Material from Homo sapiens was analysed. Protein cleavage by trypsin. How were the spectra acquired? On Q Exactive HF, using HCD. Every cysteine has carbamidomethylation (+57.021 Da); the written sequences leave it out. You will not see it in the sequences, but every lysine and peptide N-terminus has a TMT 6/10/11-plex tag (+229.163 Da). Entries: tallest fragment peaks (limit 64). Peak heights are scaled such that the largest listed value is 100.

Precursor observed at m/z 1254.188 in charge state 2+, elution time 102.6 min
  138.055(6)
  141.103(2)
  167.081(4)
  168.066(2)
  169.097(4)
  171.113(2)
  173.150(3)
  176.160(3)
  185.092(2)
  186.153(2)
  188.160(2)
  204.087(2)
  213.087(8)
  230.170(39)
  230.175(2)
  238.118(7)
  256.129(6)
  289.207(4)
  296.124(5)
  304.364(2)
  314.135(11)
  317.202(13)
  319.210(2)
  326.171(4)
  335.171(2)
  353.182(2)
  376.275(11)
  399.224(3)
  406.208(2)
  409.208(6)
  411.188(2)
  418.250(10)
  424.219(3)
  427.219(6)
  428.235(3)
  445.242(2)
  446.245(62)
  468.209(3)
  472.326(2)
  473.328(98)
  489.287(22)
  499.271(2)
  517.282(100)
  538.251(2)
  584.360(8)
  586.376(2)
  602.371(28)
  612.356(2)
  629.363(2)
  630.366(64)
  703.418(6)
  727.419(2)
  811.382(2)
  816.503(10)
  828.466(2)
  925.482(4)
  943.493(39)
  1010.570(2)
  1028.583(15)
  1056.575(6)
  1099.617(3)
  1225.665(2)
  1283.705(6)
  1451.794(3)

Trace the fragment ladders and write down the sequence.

From precursor m/z 1254.188 and charge 2+, the neutral mass comes to 2506.361 Da.

Reading from the C-terminal end, the y series starts at water plus a proton (19.018):
y1 376.275: +357.257 = K(+229.16)
y2 473.328: +97.053 = P
y3 602.371: +129.043 = E
y4 703.418: +101.047 = T
y5 816.503: +113.085 = L/I
y7 1028.583: +212.080 = tentatively D + P, order unknown
y8 1099.617: +71.034 = A
y10 1283.705: +184.088 = tentatively P + S, order unknown
y12 1451.794: +168.089 = tentatively A + P, order unknown
Beyond the last y ion, up to the whole peptide (MH+): 1055.57 = a gap, left open

b ions read from the N-terminal end; the starting point is a proton (1.007):
b1 317.202: +316.195 = S with the terminal +229.16
b2 446.245: +129.043 = E
b3 517.282: +71.037 = A
b4 630.366: +113.084 = L/I
b5 727.419: +97.053 = P
b6 828.466: +101.047 = T
b7 943.493: +115.027 = D
b8 1056.575: +113.082 = L/I

Putting the steps together: SEALPTDL<168.089><184.088>A<212.080>LTEPK. This is not a full sequence. Mass does not tell L from I, so L stands for either.

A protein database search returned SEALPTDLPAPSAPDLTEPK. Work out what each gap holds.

PA weighs 168.090, for the gap of 168.089.
PS weighs 184.085, for the gap of 184.088.
PD weighs 212.080, for the gap of 212.080.
The peptide's calculated mass is 2506.357 Da.

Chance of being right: 99%
Interpreted peaks: 141.10 (int(PA-CO)), 167.08 (int(PS-H2O)), 169.10 (int(PA)), 185.09 (int(PS)), 213.09 (int(PD)), 230.17 (whole tag), 238.12 (int(APS-H2O)), 256.13 (int(APS)), 289.21 (a1), 296.12 (int(PTD-H2O)), 314.14 (int(PTD)), 317.20 (b1), 326.17 (int(DLP)), 353.18 (int(PAPS)), 376.28 (y1), 418.25 (a2), 424.22 (int(PAPSA)), 427.22 (int(LPTD)), 428.24 (b2-H2O), 446.25 (b2), 468.21 (int(PSAPD)), 473.33 (y2), 489.29 (a3), 499.27 (b3-H2O), 517.28 (b3), 584.36 (y3-H2O), 602.37 (y3), 612.36 (b4-H2O), 630.37 (b4), 703.42 (y4), 727.42 (b5), 816.50 (y5), 828.47 (b6), 925.48 (b7-H2O), 943.49 (b7), 1010.57 (y7-H2O), 1028.58 (y7), 1056.58 (b8), 1099.62 (y8), 1283.71 (y10), 1451.79 (y12)